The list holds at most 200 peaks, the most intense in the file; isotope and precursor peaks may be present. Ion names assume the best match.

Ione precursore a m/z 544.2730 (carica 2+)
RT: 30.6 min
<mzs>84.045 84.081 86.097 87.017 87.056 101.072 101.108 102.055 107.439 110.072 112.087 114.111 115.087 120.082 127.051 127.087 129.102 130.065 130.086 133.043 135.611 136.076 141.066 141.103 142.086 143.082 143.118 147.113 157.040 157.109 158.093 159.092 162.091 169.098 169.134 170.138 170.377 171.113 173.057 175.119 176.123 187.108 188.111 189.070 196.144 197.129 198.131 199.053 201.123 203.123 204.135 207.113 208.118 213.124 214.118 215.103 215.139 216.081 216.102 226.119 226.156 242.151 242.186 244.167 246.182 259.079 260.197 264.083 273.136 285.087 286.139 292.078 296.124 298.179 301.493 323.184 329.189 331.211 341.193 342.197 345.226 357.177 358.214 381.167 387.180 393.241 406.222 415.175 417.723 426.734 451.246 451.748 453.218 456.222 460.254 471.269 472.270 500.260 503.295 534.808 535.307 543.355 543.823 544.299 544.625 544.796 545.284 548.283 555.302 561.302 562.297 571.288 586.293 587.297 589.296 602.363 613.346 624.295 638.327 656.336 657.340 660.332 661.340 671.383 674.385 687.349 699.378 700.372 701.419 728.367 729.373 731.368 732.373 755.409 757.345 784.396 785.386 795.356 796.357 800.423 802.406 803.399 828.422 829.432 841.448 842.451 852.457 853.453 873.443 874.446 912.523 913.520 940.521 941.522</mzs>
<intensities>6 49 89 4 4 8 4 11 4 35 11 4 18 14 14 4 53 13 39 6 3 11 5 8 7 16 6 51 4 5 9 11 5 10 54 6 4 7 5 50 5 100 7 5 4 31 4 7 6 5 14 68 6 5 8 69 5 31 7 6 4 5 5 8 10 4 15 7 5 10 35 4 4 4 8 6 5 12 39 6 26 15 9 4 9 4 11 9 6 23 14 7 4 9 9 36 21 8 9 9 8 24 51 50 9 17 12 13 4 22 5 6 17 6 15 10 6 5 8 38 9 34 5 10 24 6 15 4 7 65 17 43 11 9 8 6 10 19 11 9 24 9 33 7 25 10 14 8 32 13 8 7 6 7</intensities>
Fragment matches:
* 175.119 = y1
* 345.226 = y3
* 460.254 = y4
* 589.296 = y5
* 660.332 = y6
* 731.368 = y7
* 802.406 = y8
* 873.443 = y9
* 215.103 = b2
* 286.139 = b3
* 357.177 = b4
* 157.109 = y1-H2O
* 158.093 = y1-NH3
* 571.288 = y5-H2O
* 784.396 = y8-H2O
* 785.386 = y8-NH3
* 187.108 = a2
* 214.118 = AAA internal
* 242.151 = VAA internal
* 84.045 = imm E-H2O
* 102.055 = imm E
* 112.087 = imm R-NH3
* 176.123 = y1 13C
* 188.111 = a2 13C
* 661.340 = y6 13C
* 732.373 = y7 13C
* 874.446 = y9 13C
Matches: {"DVAAAAEDVAR": 0.99}
PTMs: none; Precursor mass error: +0.8 ppm; Measured neutral mass: 1086.531 Da; Order not fixed by the main ion series: D1-V2, V9-A10

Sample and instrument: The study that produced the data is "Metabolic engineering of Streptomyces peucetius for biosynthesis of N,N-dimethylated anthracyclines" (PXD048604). The biological material was derived from Streptomyces peucetius subsp. caesius. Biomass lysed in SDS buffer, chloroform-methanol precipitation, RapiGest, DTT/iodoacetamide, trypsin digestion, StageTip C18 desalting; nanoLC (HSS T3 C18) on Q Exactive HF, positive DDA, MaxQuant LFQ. The proteins had been digested by trypsin. Run on Q Exactive HF, fragmented with HCD.